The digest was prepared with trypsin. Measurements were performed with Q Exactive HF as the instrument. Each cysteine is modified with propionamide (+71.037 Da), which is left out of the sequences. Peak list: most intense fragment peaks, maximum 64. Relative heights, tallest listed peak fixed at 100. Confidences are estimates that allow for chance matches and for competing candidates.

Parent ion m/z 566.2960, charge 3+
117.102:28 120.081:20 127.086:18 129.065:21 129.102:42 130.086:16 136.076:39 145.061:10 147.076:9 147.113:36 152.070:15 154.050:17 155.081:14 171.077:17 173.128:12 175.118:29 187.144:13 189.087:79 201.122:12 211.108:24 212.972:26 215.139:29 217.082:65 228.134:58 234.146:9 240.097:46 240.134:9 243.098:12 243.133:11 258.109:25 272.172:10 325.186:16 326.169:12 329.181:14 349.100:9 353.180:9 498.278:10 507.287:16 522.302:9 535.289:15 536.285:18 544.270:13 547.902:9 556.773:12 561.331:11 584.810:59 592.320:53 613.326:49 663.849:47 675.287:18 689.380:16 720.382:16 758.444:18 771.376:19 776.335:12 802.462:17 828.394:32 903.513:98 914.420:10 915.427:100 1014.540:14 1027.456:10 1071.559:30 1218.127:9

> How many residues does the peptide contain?
The peptide is 16 residues long.

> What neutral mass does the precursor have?
1695.866 Da, obtained as 3 × (m/z − 1.00728).

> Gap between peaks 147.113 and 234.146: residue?
The difference is 87.033, which corresponds to serine (S), residue mass 87.032.

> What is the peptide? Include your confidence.
EQITGPPESPIKDASK
Confidence: 99%
Could also be: none close

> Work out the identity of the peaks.
584.810: y11^2+
613.326: y12^2+
663.849: y13^2+
240.097: b2-H2O
129.102: y1-H2O
147.113: y1
1071.559: y10
258.109: b2
758.444: y7
536.285: y10^2+
720.382: y14^2+
130.086: y1-NH3
234.146: y2
353.180: b3-H2O
Apparently also in the isolation window: VQTLQTALEK, charge 2, m/z 565.83; its peaks: b2 228.134, b3 329.181, y6 689.380, y7 802.462, y8 903.513